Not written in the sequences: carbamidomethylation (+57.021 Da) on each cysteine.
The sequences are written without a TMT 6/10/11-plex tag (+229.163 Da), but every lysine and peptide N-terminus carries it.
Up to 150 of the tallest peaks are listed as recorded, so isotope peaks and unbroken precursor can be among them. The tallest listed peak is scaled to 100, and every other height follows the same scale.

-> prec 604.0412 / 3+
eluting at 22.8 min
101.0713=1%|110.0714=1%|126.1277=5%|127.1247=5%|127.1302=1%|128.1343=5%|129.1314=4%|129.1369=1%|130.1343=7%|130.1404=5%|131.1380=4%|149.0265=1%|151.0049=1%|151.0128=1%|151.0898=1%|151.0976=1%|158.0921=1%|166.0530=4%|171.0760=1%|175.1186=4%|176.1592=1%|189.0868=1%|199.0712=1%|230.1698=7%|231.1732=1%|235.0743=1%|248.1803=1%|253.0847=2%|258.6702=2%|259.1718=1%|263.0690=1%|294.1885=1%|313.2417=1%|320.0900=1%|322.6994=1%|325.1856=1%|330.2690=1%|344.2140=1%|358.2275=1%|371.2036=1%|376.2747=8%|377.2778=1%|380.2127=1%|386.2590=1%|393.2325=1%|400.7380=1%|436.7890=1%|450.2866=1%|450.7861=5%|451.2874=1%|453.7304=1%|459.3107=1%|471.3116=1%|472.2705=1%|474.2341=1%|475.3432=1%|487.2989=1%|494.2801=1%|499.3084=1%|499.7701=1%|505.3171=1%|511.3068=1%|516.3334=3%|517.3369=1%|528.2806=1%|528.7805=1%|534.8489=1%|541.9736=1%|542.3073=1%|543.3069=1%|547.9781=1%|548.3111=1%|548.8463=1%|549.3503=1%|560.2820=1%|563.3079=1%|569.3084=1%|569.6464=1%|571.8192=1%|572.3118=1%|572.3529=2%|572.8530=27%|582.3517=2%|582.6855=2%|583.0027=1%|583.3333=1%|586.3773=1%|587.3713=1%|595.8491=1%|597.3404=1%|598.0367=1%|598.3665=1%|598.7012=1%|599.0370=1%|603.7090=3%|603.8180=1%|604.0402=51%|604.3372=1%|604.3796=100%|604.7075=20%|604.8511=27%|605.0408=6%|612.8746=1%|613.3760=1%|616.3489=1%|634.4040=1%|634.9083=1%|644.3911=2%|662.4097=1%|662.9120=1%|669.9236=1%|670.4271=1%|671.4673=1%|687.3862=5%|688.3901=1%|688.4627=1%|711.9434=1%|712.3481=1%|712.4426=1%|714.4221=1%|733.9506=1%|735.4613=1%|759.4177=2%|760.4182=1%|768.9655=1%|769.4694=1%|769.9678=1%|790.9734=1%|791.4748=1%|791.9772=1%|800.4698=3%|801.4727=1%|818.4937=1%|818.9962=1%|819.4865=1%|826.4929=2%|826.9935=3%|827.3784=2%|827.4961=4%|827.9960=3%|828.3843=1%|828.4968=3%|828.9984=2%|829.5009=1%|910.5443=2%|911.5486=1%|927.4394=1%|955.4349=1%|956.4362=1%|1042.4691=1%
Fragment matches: [(175.12, "y1"), (487.30, "y4"), (714.42, "y6"), (910.54, "y8"), (634.40, "y9^2"), (669.92, "y10^2"), (733.95, "y11^2"), (344.21, "b1"), (472.27, "b2"), (450.79, "b4^2"), (499.31, "b5^2"), (548.85, "b6^2"), (612.87, "b7^2"), (662.41, "b8^2"), (711.94, "b9^2"), (768.97, "b10^2"), (818.49, "b11^2"), (158.09, "y1-17"), (371.20, "y3-17"), (598.04, "prec-18^3"), (598.37, "prec-17^3"), (604.04, "prec^3"), (101.07, "Imm-Q"), (230.17, "intact tag"), (126.13, "reporter ion"), (127.12, "reporter ion"), (127.13, "reporter ion"), (128.13, "reporter ion"), (129.13, "reporter ion"), (129.14, "reporter ion"), (130.13, "reporter ion"), (130.14, "reporter ion"), (131.14, "reporter ion"), (231.17, "intact tag iso1"), (451.29, "b4^2 iso1"), (549.35, "b6^2 iso1"), (598.70, "prec-17^3 iso1"), (599.04, "prec-17^3 iso2"), (604.38, "prec^3 iso1"), (613.38, "b7^2 iso1"), (634.91, "y9^2 iso1"), (662.91, "b8^2 iso1"), (670.43, "y10^2 iso1"), (712.44, "b9^2 iso1"), (769.47, "b10^2 iso1"), (769.97, "b10^2 iso2"), (819.00, "b11^2 iso1"), (911.55, "y8 iso1")]
Candidates, best first:
1) NQAKPVQVVNVR | confident
Mods: only the fixed ones
Elemental formula: C74[13C]8H142N22[15N]2O21
Error: +1.5 ppm
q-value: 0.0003

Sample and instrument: Source species: Oceanidesulfovibrio marinus. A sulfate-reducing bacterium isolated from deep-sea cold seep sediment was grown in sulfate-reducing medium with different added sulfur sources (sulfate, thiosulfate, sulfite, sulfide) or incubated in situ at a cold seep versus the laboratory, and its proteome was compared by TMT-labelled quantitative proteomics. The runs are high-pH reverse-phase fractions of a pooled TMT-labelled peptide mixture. Recorded for this sample: run type: fraction series; strain: CS1; material: cells. The peptides come from proteins digested with trypsin. Instrument: Q Exactive Plus; fragmentation: HCD.